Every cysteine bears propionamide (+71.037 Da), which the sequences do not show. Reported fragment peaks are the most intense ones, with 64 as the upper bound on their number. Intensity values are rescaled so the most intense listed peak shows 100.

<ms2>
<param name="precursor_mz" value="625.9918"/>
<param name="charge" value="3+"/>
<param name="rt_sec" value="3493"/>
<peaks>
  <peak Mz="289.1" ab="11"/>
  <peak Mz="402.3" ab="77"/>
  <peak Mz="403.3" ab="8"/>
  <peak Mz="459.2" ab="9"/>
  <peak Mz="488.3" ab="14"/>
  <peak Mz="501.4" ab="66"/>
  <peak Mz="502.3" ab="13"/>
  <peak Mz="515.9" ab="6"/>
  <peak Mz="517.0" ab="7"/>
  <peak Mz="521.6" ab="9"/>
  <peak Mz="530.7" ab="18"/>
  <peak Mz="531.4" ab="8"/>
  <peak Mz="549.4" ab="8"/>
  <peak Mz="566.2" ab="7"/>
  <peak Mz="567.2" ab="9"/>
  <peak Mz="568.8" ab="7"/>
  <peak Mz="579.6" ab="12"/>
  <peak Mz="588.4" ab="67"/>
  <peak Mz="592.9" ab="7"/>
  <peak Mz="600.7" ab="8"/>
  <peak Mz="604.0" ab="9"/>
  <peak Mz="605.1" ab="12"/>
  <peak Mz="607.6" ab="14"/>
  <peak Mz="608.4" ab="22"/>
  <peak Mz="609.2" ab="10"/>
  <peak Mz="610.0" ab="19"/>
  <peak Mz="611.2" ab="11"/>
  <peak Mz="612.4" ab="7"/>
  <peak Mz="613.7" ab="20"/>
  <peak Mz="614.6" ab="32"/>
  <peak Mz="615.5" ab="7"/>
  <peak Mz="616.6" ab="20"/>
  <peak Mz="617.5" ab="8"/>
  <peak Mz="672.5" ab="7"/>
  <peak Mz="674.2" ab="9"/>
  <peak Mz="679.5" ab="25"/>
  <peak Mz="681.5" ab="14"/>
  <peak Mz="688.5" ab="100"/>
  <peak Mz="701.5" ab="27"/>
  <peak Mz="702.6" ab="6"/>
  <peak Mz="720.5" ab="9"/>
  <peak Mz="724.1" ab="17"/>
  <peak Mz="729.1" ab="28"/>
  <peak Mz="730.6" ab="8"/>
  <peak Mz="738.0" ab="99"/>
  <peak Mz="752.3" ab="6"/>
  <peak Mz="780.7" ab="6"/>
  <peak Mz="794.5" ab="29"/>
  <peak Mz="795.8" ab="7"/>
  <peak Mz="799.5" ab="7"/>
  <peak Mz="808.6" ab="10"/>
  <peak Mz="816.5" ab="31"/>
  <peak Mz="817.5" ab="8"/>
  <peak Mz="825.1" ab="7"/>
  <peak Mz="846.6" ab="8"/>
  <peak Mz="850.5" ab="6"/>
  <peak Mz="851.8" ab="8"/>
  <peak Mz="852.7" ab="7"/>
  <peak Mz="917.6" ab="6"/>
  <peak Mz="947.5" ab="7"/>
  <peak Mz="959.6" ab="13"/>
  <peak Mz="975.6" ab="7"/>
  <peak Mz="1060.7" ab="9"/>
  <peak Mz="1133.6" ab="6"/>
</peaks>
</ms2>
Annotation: y2 = 289.1; y3 = 402.3; y4 = 501.4; y6 = 701.5; y7 = 816.5; y8 = 917.6; y8++ = 459.2; y9++ = 515.9; y14++ = 808.6; b8 = 959.6; b9 = 1060.7; b9++ = 530.7; b10++ = 588.4; b12++ = 688.5; b13++ = 738.0; b14++ = 794.5; b15++ = 851.8; y11-H2O++ = 592.9; b10-H2O++ = 579.6; b12-H2O++ = 679.5; b13-H2O++ = 729.1; y3 isotope = 403.3; y4 isotope = 502.3; y6 isotope = 702.6; y7 isotope = 817.5
Possible identities:
  LFLHYGDLTDAEVINR | 99%
Elemental formula: C85H130N22O26; Calculated monoisotopic mass: 1874.9527 Da; Precursor mass error: +0.5 ppm; Cleavages seen: 9 of 15; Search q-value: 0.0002

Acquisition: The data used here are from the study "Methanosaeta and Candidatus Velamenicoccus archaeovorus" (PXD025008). Sample details: run type: fraction series; organism: Methanosaeta and Candidatus Velamenicoccus archaeovorus (enrichment culture); material: cells; medium: methanogenic medium with limonene as carbon source; extract: 10 000 S pellet (10kS cells); fraction: gel slice 02. Digestion enzyme: trypsin. Precursors were fragmented using CID; instrument: LTQ Orbitrap Velos. Fragment m/z values are accurate only to about 0.5.